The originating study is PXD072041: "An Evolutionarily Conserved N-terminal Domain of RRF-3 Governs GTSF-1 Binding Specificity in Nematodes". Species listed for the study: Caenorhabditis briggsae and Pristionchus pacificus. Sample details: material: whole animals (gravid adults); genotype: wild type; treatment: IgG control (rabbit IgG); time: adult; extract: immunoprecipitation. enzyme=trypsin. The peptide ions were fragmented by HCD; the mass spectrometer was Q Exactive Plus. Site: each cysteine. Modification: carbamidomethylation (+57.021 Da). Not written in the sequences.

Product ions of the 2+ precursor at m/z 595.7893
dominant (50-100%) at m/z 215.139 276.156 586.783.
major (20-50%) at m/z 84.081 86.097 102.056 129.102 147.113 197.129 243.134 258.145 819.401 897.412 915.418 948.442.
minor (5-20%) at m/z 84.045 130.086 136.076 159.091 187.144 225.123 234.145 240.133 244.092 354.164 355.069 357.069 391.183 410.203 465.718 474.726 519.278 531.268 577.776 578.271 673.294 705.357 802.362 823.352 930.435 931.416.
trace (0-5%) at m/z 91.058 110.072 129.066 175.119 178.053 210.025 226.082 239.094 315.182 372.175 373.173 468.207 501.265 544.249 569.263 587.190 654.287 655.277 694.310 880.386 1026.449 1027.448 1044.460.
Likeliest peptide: ELENWKDEK (confidence 0.99)
Elemental formula: C52H79N13O19; Calculated mass: 1189.5615 Da; Intensity explained: 83%; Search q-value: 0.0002; Protein match: Glutamate dehydrogenase (WBGene00304687, A0A8R1V652); Species: Pristionchus pacificus
Marked peaks: {"y1 +K": 147.113, "y2 +E": 276.156, "y3 +D": 391.183, "y4 +K": 519.278, "y5 +W": 705.357, "y6 +N": 819.401, "y6^2+": 410.203, "y7 +E": 948.442, "y7^2+": 474.726, "y8^2+ +L": 531.268, "b2 +EL": 243.134, "b3 +E": 372.175, "b7": 915.418, "b8 +E": 1044.460, "y1-H2O": 129.102, "y1-NH3": 130.086, "y2-H2O": 258.145, "y3-H2O": 373.173, "y4-H2O": 501.265, "y7-H2O": 930.435, "y7-NH3": 931.416, "y7-H2O^2+": 465.718, "b2-H2O": 225.123, "b3-H2O": 354.164, "b4-H2O": 468.207, "b5-H2O": 654.287, "b5-NH3": 655.277, "b7-H2O": 897.412, "b8-H2O": 1026.449, "a1": 102.056, "a2": 215.139, "precursor-H2O^2+": 586.783, "int(EN-H2O)": 226.082, "int(EN)": 244.092, "int(WK)": 315.182, "int(NWKD)": 544.249, "imm(E-H2O)": 84.045, "imm(K-NH3)": 84.081, "imm(L/I)": 86.097, "imm(W)": 159.091}